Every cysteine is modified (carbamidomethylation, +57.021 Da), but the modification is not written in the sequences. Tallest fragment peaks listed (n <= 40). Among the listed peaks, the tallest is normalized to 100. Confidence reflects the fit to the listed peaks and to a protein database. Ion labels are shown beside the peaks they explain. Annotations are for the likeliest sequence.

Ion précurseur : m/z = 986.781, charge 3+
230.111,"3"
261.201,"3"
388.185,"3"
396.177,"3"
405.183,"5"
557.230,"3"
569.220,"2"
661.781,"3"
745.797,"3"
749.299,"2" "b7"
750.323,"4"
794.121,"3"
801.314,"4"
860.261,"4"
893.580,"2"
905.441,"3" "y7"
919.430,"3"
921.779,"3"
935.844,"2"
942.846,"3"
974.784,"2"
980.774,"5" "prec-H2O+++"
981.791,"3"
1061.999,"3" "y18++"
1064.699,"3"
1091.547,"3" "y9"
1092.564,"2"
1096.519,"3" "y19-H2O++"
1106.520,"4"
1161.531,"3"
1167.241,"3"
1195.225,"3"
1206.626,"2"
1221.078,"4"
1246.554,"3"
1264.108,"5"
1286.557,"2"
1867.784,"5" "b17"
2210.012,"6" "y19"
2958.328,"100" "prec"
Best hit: AMETSTQSSGDHQEQHISVQEMQELK, probability 60%; alternatively other, probability 40%

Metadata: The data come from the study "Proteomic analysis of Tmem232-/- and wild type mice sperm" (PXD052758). The sample is from Mus musculus. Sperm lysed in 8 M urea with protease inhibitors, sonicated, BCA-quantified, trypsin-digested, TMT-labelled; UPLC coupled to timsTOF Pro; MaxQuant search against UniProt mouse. Conditions of this sample: material: sperm from caudal epididymis; time: 8 weeks old; multiplexed genotypes: Tmem232 knockout and wild type. Enzymatic digestion was performed using trypsin. Measured on timsTOF Pro. Charge deconvolution was applied to those fragments whose charge was readable.